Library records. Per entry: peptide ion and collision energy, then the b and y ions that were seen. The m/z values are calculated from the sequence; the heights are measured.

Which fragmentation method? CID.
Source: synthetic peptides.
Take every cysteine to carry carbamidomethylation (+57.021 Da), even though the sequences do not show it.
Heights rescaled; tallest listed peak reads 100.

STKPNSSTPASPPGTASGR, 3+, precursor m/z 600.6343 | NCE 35
189.087	1	b2
232.140	1	y2
308.158	1	b6²⁺
317.182	2	b3
319.172	1	y3
323.169	6	y7²⁺
371.696	100	y8²⁺
390.210	4	y4
414.235	1	b4
415.212	24	y9²⁺
486.243	8	b10²⁺
491.257	3	y5
499.257	82	y11²⁺
528.278	2	b5
529.759	23	b11²⁺
549.781	5	y12²⁺
578.286	17	b12²⁺
593.297	1	y13²⁺
615.310	4	b6
636.813	1	y14²⁺
645.331	27	y7
655.323	4	b14²⁺
702.342	4	b7
705.847	1	b15²⁺
742.360	64	y16²⁺
742.384	64	y8
803.389	48	b8
806.408	4	y17²⁺
813.392	2	b18²⁺
829.416	17	y9
971.479	11	b10
997.506	5	y11
1058.511	34	b11

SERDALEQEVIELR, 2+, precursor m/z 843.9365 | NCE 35
288.203	46	y2
373.183	8	b3
401.190	1	b7²⁺
417.246	7	y3
443.753	1	y7²⁺
465.220	1	b8²⁺
488.210	33	b4
508.275	1	y8²⁺
529.741	4	b9²⁺
530.330	7	y4
559.247	3	b5
564.817	1	y9²⁺
579.275	4	b10²⁺
600.335	1	y10²⁺
629.398	33	y5
635.817	1	b11²⁺
657.849	1	y11²⁺
672.331	8	b6
735.899	84	y12²⁺
758.441	11	y6
800.420	3	y13²⁺
801.374	38	b7
886.499	37	y7
929.432	9	b8
1015.542	27	y8
1058.475	31	b9
1128.626	19	y9
1157.543	16	b10
1199.663	48	y10
1270.627	22	b11
1314.690	26	y11
1399.670	100	b12
1512.754	18	b13

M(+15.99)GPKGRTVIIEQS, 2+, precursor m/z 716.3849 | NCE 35
205.064	1	b2
234.108	6	y2
302.117	1	b3
322.171	1	b6²⁺
363.151	7	y3
422.229	4	b8²⁺
430.212	3	b4
473.272	1	y8²⁺
476.235	6	y4
478.771	22	b9²⁺
487.233	3	b5
535.313	32	b10²⁺
589.319	7	y5
599.834	55	b11²⁺
614.356	16	y11²⁺
642.867	7	y12²⁺
643.334	8	b6
663.864	100	b12²⁺
688.388	15	y6
744.382	4	b7
789.435	1	y7
843.451	19	b8
945.536	3	y8
956.535	48	b9
1002.558	20	y9
1069.619	49	b10
1130.653	1	y10
1198.661	27	b11
1227.706	2	y11
1284.727	1	y12
1326.720	1	b12

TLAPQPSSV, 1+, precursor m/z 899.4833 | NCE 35
286.176	1	b3
292.150	1	y3
383.229	1	b4
389.203	27	y4
511.287	13	b5
517.262	1	y5
608.340	1	b6
614.314	100	y6
685.352	31	y7
695.372	5	b7
782.404	10	b8
798.436	1	y8

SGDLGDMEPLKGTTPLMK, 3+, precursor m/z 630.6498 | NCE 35
196.122	1	y3²⁺
260.088	12	b3
278.153	1	y2
295.173	1	y5²⁺
373.172	6	b4
374.207	1	y7²⁺
391.237	1	y3
430.193	2	b5
438.255	1	y8²⁺
488.290	1	y4
543.323	7	y10²⁺
545.220	2	b6
572.271	1	b11²⁺
589.338	1	y5
607.844	5	y11²⁺
651.306	1	b13²⁺
673.365	13	y12²⁺
676.261	1	b7
690.385	1	y6
701.830	1	b14²⁺
730.878	18	y13²⁺
747.407	2	y7
750.356	3	b15²⁺
759.389	100	y14²⁺
805.303	2	b8
806.898	1	b16²⁺
815.931	25	y15²⁺
872.418	1	b17²⁺
873.444	14	y16²⁺
875.502	1	y8
901.955	3	y17²⁺
902.356	3	b9
988.586	1	y9
1015.440	1	b10
1085.639	1	y10
1143.535	1	b11
1200.557	1	b12
1214.681	1	y11
1402.652	1	b14
1517.770	1	y14

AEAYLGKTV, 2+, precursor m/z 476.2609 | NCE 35
201.087	52	b2
202.629	1	y4²⁺
219.134	25	y2
272.124	29	b3
340.703	1	y6²⁺
347.229	9	y3
376.221	6	y7²⁺
404.250	98	y4
417.721	22	b8²⁺
435.187	33	b4
440.742	2	y8²⁺
517.334	61	y5
548.271	61	b5
605.293	8	b6
680.398	48	y6
733.388	42	b7
751.435	100	y7
834.436	49	b8
880.477	1	y8